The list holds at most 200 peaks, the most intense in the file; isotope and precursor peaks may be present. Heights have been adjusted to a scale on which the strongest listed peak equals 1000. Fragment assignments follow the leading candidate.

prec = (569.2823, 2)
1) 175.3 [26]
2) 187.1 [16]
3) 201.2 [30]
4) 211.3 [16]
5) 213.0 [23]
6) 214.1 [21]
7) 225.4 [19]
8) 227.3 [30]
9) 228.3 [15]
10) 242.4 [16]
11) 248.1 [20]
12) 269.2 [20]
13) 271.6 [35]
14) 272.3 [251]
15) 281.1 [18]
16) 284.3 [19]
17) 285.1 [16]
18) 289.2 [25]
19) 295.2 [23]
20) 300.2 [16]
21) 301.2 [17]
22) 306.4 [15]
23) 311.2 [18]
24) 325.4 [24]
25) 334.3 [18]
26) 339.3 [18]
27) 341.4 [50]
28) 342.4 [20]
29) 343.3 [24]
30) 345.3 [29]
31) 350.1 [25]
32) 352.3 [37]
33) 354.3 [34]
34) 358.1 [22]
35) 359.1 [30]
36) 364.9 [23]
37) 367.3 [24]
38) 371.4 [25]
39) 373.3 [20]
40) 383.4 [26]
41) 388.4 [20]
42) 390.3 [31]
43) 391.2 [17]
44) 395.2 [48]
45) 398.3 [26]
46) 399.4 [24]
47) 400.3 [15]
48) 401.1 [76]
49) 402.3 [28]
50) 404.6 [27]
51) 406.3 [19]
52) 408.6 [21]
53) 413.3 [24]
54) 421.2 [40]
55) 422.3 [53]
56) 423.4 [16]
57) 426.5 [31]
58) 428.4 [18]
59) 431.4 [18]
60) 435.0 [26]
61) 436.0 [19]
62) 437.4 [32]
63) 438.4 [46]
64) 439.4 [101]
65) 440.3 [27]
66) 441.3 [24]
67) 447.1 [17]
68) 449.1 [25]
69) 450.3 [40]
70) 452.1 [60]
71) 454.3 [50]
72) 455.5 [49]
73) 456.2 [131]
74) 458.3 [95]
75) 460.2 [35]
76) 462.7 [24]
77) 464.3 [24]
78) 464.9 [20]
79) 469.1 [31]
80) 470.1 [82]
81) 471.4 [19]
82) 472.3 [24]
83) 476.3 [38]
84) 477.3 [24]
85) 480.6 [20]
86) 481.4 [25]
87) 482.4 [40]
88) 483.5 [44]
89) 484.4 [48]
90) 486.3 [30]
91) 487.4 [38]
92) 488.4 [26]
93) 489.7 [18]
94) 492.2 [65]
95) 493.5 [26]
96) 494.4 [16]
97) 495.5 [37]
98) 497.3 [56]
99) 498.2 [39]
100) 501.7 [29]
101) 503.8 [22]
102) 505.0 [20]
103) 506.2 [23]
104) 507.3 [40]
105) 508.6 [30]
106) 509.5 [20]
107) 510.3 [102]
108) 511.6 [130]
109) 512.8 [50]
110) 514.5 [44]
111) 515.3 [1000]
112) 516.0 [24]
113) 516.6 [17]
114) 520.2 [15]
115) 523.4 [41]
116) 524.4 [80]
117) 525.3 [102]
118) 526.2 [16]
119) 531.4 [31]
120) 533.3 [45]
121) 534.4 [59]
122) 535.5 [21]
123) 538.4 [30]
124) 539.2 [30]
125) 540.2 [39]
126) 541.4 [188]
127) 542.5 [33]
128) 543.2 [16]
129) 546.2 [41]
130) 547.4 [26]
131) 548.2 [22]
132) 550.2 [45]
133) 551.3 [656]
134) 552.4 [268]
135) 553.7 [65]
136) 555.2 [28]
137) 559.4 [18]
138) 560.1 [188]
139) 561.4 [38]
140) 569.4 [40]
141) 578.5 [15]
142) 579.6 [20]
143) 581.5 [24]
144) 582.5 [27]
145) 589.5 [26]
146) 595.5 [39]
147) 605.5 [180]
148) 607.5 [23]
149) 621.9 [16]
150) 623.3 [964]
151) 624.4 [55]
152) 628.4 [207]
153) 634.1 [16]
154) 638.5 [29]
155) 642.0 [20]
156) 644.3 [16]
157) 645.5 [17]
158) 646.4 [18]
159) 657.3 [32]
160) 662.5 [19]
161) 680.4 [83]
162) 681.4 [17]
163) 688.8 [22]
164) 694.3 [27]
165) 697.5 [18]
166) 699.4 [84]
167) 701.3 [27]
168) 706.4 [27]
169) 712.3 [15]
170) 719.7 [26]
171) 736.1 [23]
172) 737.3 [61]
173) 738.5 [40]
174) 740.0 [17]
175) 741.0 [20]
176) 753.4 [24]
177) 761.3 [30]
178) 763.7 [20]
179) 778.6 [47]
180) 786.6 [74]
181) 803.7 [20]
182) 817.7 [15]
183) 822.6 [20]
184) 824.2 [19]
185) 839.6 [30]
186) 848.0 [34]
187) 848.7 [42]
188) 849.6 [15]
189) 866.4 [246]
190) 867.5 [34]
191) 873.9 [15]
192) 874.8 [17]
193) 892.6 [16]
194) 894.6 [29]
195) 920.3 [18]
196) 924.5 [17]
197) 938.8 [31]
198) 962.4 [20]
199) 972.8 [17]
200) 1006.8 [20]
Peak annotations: 272.3 y3+ | 421.2 b4-H2O+ | 439.4 b4+ | 458.3 y5+ | 510.3 b5+ | 515.3 y6+ | 560.1 precursor-H2O++ | 605.5 b6-H2O+ | 623.3 b6+ | 624.4 b6+ M+1 | 628.4 y7+ | 680.4 b7+ | 699.4 y8+ | 737.3 b8+ | 866.4 b9+ | 867.5 b9+ M+1
ID: GFFSALGGEPGV - 99%
Error: -0.2 ppm; Intensity explained: 36%; Bond coverage: 6 of 11; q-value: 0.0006; Protein's organism: Myxococcus xanthus; Observed mass: 1136.550 Da; Cleavage: one end was not made by the enzyme

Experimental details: This one is from Myxococcus xanthus DK 1622. Conditions of this sample: strain: DK1622; material: colony cells from interaction zone; medium: CTT agar (1.5%); pairing: wild type with wild type (non-boundary); genotype: wild type. For digestion, trypsin was used. Tandem mass spectra were obtained on LTQ Orbitrap Velos by means of CID fragmentation. Fragment tolerance: 0.5 m/z.